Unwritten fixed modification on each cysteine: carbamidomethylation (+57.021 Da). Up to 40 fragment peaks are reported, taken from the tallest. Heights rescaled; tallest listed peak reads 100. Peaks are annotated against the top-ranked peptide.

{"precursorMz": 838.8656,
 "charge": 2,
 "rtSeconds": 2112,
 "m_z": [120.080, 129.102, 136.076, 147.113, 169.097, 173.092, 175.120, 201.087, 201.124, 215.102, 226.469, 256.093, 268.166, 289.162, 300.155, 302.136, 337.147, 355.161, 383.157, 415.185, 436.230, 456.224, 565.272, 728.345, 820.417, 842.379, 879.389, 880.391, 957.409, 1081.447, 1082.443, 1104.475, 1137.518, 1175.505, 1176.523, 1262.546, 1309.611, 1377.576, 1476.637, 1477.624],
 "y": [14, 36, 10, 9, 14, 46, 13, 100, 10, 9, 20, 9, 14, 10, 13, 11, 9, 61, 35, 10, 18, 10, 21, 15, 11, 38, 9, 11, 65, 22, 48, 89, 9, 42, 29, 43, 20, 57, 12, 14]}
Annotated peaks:
  120.080 F immonium
  136.076 Y immonium
  173.092 a2+
  175.120 y1+
  201.087 b2+
  215.102 internal VD
  289.162 y2+
  300.155 b3+
  302.136 internal VDS
  415.185 b4+
  436.230 y3+
  565.272 y4+
  728.345 y5+
  842.379 y6+
  957.409 y7+
  1104.475 y8+
  1175.505 y9+
  1262.546 y10+
  1377.576 y11+
  1476.637 y12+
Candidate peptides:
1. AEVDSAFDNYEFNR - 99%
Modified residues: none; Monoisotopic mass: 1675.7114 Da; Mass error: +3.1 ppm; Cleavages seen: 12 of 13; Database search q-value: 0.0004; Precursor neutral mass: 1675.717 Da; Order taken from the database: A1-E2

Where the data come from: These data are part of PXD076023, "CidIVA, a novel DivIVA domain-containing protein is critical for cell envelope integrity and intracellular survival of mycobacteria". FLAG immunoprecipitation from cell lysates; reduction with TCEP, alkylation with iodoacetamide, trypsin digestion 16 h at 37 °C, C18 cleanup; LC-MS/MS on Orbitrap, Proteome Discoverer results. The protein sample was treated with trypsin for digestion. Instrument: orbitrap; fragmentation: HCD.